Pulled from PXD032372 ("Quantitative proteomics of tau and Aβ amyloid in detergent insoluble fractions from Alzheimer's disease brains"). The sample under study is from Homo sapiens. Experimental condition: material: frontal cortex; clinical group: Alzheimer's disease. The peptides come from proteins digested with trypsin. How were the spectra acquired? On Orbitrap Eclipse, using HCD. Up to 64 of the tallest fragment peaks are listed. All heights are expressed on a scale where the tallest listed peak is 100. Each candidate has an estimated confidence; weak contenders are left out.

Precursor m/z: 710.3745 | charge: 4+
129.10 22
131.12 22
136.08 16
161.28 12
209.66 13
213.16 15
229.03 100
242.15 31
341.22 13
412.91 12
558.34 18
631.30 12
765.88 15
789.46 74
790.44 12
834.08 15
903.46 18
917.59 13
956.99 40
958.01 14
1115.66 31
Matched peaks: y6 (789.46) | y9 (1115.66) | y9 2+ (558.34) | y16 2+ (956.99) | b2 (242.15) | b3 (341.22) | int(VL) (213.16) | imm. Y (136.08)
Sequence: IQVLQNMVHC[+57.0215]ADLSNPTKPLQLYR (0.60); or none of these (0.40)
Measured neutral mass: 2837.469 Da